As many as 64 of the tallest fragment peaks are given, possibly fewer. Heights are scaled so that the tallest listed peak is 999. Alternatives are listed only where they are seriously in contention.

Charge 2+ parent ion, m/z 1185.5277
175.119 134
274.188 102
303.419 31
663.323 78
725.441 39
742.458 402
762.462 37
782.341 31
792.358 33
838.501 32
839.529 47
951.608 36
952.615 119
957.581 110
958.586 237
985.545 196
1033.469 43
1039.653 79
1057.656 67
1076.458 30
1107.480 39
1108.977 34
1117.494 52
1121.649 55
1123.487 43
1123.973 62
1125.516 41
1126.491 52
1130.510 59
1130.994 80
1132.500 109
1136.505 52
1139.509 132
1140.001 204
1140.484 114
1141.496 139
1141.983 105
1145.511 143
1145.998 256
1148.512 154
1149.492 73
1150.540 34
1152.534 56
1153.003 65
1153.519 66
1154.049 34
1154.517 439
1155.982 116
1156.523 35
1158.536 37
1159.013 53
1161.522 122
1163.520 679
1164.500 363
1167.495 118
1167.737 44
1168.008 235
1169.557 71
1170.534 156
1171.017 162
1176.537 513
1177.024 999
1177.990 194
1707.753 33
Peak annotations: -
Suggested sequence: unassigned

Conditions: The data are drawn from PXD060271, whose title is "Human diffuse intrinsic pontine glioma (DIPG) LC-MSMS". Taxon: Homo sapiens. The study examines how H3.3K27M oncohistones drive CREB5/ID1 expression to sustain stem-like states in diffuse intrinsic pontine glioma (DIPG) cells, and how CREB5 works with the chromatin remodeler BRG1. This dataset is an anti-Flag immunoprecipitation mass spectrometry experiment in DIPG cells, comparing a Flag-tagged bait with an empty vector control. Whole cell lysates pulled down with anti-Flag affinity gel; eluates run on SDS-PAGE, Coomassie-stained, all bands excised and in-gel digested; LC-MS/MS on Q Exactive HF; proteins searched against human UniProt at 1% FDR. Digestion of the proteins employed trypsin. How were the spectra acquired? On Q Exactive HF, using HCD.